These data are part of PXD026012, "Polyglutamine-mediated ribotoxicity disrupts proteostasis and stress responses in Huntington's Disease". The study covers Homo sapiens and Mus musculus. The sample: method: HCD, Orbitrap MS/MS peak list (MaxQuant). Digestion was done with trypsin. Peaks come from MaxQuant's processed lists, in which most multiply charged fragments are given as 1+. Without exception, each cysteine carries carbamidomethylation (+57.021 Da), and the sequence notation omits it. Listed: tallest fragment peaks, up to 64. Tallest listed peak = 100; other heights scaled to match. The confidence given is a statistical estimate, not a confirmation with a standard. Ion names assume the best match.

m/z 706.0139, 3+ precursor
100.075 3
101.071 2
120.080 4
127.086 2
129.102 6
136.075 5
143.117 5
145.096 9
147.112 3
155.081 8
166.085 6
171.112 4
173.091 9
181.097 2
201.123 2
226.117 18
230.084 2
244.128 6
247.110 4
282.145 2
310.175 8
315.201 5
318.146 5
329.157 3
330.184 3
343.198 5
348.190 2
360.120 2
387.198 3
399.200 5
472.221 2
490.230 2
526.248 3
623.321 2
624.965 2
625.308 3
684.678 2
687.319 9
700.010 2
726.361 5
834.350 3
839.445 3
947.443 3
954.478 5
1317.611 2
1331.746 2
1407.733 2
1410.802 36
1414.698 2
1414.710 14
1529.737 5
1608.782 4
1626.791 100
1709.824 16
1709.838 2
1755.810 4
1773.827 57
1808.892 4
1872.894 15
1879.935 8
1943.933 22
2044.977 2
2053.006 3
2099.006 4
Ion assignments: 101.071 = imm Q; 120.080 = imm F; 129.102 = y1-H2O; 136.075 = imm Y; 143.117 = AV-CO internal; 145.096 = a2; 147.112 = y1; 155.081 = b2-H2O; 171.112 = AV internal; 173.091 = b2; 201.123 = IS internal; 226.117 = b3-H2O; 244.128 = b3; 247.110 = VM(+15.99) internal; 310.175 = y2; 315.201 = a4; 318.146 = AVM(+15.99) internal; 343.198 = b4; 360.120 = M(+15.99)PD internal; 472.221 = b5-H2O; 490.230 = b5; 526.248 = y4; 684.678 = parent-CH4SO+++; 687.319 = b13-NH3++; 700.010 = parent-H2O+++; 726.361 = y6; 839.445 = y7; 954.478 = y8; 1414.710 = y12; 1529.737 = y13; 1608.782 = y14-H2O; 1626.791 = y14; 1709.824 = y15-CH4SO; 1755.810 = y15-H2O; 1773.827 = y15; 1808.892 = y16-CH4SO; 1872.894 = y16; 1879.935 = y17-CH4SO; 1943.933 = y17; 2044.977 = y18
Possible peptides:
#1 ATAVM(+15.99)PDGQFKDISLSEYK, 99%
Calculated mass: 2115.0194 Da
Matched intensity: 80%
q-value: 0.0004
Protein: Peroxiredoxin-1 (Prdx1, P35700)
Protein positions: 17-35
Taxon: Mus musculus
Precursor neutral mass: 2115.020 Da
Residues whose order the peaks leave open: G8-K11, S14-L15, S16-E17